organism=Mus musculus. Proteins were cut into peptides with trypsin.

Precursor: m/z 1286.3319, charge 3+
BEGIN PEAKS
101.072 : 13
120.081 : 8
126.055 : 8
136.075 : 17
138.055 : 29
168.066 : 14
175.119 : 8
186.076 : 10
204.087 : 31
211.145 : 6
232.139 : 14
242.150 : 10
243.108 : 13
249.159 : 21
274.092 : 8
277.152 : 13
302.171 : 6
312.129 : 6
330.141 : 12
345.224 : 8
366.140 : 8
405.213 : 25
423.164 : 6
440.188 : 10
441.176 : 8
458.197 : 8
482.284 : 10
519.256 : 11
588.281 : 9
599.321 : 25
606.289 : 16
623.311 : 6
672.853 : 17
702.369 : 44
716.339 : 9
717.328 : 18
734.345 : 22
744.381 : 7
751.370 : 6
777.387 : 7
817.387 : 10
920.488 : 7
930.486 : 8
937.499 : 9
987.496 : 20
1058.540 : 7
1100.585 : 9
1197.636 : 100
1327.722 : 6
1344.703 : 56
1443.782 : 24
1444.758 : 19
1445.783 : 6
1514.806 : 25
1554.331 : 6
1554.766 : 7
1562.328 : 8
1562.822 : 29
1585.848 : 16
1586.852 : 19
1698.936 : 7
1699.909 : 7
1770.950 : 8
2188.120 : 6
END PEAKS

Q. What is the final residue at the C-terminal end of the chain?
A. R, arginine.

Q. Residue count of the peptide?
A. Residue count: 36.

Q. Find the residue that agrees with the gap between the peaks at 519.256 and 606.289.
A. Observed 87.033, residue mass 87.032, matched to serine (S).

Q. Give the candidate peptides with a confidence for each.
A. YIQNSQPNLNNLTAVGC[Carbamidomethyl]SLALAAVFPLGLDGYHIGR
Confidence in the match: 0.99
Next best: -

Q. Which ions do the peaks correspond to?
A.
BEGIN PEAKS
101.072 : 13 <imm(Q)>
120.081 : 8 <imm(F)>
126.055 : 8 <none>
136.075 : 17 <imm(Y)>
138.055 : 29 <none>
168.066 : 14 <none>
175.119 : 8 <y1>
186.076 : 10 <none>
204.087 : 31 <none>
211.145 : 6 <int. PL>
232.139 : 14 <y2>
242.150 : 10 <int. IQ>
243.108 : 13 <int. QN>
249.159 : 21 <a2>
274.092 : 8 <none>
277.152 : 13 <b2>
302.171 : 6 <none>
312.129 : 6 <int. QNS-H2O>
330.141 : 12 <int. QNS>
345.224 : 8 <y3>
366.140 : 8 <none>
405.213 : 25 <b3>
423.164 : 6 <none>
440.188 : 10 <none>
441.176 : 8 <none>
458.197 : 8 <int. QNSQ>
482.284 : 10 <y4>
519.256 : 11 <b4>
588.281 : 9 <b5-H2O>
599.321 : 25 <y11^2>
606.289 : 16 <b5>
623.311 : 6 <none>
672.853 : 17 <y12^2>
702.369 : 44 <y6>
716.339 : 9 <b6-H2O>
717.328 : 18 <b6-NH3>
734.345 : 22 <b6>
744.381 : 7 <none>
751.370 : 6 <none>
777.387 : 7 <none>
817.387 : 10 <y7>
920.488 : 7 <none>
930.486 : 8 <y8>
937.499 : 9 <none>
987.496 : 20 <y9>
1058.540 : 7 <b9>
1100.585 : 9 <y10>
1197.636 : 100 <y11>
1327.722 : 6 <none>
1344.703 : 56 <y12>
1443.782 : 24 <y13>
1444.758 : 19 <none>
1445.783 : 6 <none>
1514.806 : 25 <y14>
1554.331 : 6 <none>
1554.766 : 7 <b14-NH3>
1562.328 : 8 <y30^2>
1562.822 : 29 <none>
1585.848 : 16 <y15>
1586.852 : 19 <y15 isotope>
1698.936 : 7 <y16>
1699.909 : 7 <none>
1770.950 : 8 <none>
2188.120 : 6 <none>
END PEAKS

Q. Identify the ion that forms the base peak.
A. The signal at m/z 1197.636 corresponds to y11, namely the last 11 residues (PLGLDGYHIGR), charge 1+.

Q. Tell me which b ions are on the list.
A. b2, b3, b4, b5, b6 and b9.

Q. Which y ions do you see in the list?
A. y1, y2, y3, y4, y6, y7, y8, y9, y10, y11, y12, y13, y14, y15, y16 and y30.

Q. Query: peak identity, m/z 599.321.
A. Identity of m/z 599.321: y11^2 - the last 11 residues (PLGLDGYHIGR), charge 2+.